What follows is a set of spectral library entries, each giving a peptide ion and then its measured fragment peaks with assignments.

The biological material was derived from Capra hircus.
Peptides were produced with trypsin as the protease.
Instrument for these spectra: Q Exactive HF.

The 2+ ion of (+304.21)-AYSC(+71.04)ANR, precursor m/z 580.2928
peak(104.0166, 2) peak(112.0870, 13) [imm. R-17] peak(130.0326, 5) peak(130.0975, 2) peak(132.0761, 2)
peak(133.8342, 2) peak(136.0759, 14) [imm. Y] peak(141.0665, 3) peak(141.0935, 8) peak(141.1049, 3)
peak(145.0997, 2) peak(147.0589, 19) peak(147.1090, 13) peak(149.1162, 4) peak(158.0930, 12) [y1-17]
peak(159.1041, 7) peak(163.1117, 3) peak(165.1176, 3) peak(168.1201, 2) peak(175.1191, 35) [y1]
peak(191.6416, 2) peak(201.1833, 13) peak(203.1837, 21) peak(205.1905, 6) peak(207.1128, 2)
peak(212.1035, 2) peak(219.1925, 5) peak(221.1949, 7) peak(227.4181, 8) peak(227.4439, 3)
peak(228.0988, 6) peak(234.0910, 5) peak(235.1068, 3) peak(246.0899, 6) peak(255.1080, 5)
peak(262.0863, 4) peak(267.8639, 3) peak(272.1354, 14) [y2-17] peak(289.1604, 5) [y2] peak(304.2239, 9)
peak(305.2111, 7) [tag ion] peak(319.1244, 3) peak(322.1416, 3) peak(326.1457, 5) peak(343.1730, 5) [y3-17]
peak(348.2524, 6) [a1] peak(360.1339, 3) [internal-C(+71.04)AN] peak(360.1995, 7) [y3] peak(376.2448, 36) [b1] peak(391.1593, 4)
peak(407.1447, 3) peak(500.1980, 4) peak(511.3175, 7) [a2] peak(517.2194, 5) [y4-17] peak(534.2468, 7) [y4]
peak(539.3098, 12) [b2] peak(587.2300, 4) peak(604.2448, 4) [y5-17] peak(608.3331, 7) [b3-18] peak(621.2753, 17) [y5]
peak(626.3386, 11) [b3] peak(631.2679, 3) peak(631.8937, 3) peak(695.3674, 4) peak(750.3578, 3)
peak(754.3672, 3) peak(767.3057, 3) [y6-17] peak(772.4043, 3) peak(784.3433, 31) [y6] peak(794.3271, 4)
peak(800.3890, 4) [b4] peak(820.3340, 3) peak(837.3582, 3) peak(838.3558, 5) peak(855.3770, 100)
peak(939.3914, 13) peak(941.3939, 4) peak(978.4235, 4) peak(985.4788, 3) [b6] peak(995.4538, 8)
peak(1002.4843, 3) peak(1011.4667, 8) peak(1013.4722, 42) peak(1017.4781, 16) peak(1019.4860, 11)
Match probability: 90%